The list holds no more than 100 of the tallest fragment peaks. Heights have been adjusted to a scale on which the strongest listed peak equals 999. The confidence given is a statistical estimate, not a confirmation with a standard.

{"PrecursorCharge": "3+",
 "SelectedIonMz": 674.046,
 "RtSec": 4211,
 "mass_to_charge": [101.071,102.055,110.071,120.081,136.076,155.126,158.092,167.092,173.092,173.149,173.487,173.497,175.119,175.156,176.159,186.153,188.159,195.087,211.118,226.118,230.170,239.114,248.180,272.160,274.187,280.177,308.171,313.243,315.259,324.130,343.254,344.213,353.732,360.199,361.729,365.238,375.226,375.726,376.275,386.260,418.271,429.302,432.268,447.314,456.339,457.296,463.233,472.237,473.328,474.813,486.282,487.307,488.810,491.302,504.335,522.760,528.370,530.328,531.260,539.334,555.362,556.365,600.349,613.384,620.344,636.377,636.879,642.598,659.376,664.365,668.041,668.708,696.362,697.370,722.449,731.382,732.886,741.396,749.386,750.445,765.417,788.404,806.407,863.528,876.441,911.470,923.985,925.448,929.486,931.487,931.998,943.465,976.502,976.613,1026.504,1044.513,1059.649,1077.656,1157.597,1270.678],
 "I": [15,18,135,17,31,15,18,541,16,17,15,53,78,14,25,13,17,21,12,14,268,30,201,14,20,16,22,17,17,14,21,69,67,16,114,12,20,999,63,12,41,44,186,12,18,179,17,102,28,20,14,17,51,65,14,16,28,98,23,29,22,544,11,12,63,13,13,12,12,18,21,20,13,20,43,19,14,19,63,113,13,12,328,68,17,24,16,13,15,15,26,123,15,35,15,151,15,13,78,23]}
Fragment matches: 491.30: y2, 620.34: y3, 749.39: y4, 806.41: y5, 943.47: y6, 472.24: y6^2, 1044.51: y7, 522.76: y7^2, 1157.60: y8, 1270.68: y9, 732.89: y10^2, 344.21: b1, 457.30: b2, 556.37: b3, 750.45: b4, 375.73: b4^2, 863.53: b5, 432.27: b5^2, 976.61: b6, 488.81: b6^2, 1077.66: b7, 539.33: b7^2, 636.38: b9^2, 765.42: b11^2, 731.38: y4-18, 788.40: y5-18, 925.45: y6-18, 463.23: y6-18^2, 1026.50: y7-18, 1059.65: b7-18, 530.33: b7-18^2, 429.30: a2, 528.37: a3, 722.45: a4, 668.04: precursor-18^3, 167.09: internal HG-28, 195.09: internal HG, 211.12: internal TH-28, 239.11: internal TH, 280.18: internal H(cam)I-28, 308.17: internal H(cam)I, 324.13: internal HGE, 487.31: internal EK(tmt), 102.06: Imm-E, 110.07: Imm-H, 230.17: cleaved tag, 636.88: b9^2 13C
Assignment: (tmt)-NLVH(cam)IITHGEEK(tmt)D
Confidence: good
Modified residues: a TMT 6/10/11-plex tag on the N-terminus, carbamidomethylation on H4 and a TMT 6/10/11-plex tag on K12 | Molecular formula: C83[13C]8H148N22[15N]2O27 | Explained intensity: 77% | Backbone bonds with an ion: 11 of 12 | Precursor neutral mass: 2019.116 Da

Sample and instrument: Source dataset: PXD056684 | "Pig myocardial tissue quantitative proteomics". The sample is from Sus scrofa domesticus. The sample: strain: Large White; material: myocardial tissue. The enzyme used for digestion was trypsin. Acquisition details: instrument Orbitrap Fusion, fragmentation HCD.